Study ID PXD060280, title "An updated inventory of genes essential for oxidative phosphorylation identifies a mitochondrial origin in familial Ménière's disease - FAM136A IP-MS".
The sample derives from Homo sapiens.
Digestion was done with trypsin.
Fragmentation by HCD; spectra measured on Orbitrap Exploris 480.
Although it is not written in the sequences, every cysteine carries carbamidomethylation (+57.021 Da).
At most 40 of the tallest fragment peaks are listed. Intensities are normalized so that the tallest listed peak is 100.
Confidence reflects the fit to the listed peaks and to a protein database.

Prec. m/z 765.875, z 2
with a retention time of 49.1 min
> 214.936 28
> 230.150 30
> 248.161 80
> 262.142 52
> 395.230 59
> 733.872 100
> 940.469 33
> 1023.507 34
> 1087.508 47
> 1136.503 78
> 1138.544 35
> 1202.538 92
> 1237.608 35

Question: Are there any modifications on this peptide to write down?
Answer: Yes, it has oxidation on M5.

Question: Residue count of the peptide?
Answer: The peptide is 13 residues long.

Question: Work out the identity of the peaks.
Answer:
248.16 y2+
395.23 y3+
940.47 y8+
1087.51 y9+
1202.54 y10+
230.15 b2+
1136.50 b10+
1023.51 y9-CH4SO+
733.87 precursor-CH4SO++

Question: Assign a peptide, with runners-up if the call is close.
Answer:
- KTVDM[Oxidation]ESTEVFTK (confidence 99%)

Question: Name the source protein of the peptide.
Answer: Alpha-S2-casein (CSN1S2, P02663, Bos taurus), residues 152 to 164.

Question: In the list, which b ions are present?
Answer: b2 and b10.

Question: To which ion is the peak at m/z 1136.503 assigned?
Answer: m/z: 1136.503 | Ion: b10+ | Description: the first 10 residues (KTVDMESTEV), charge 1+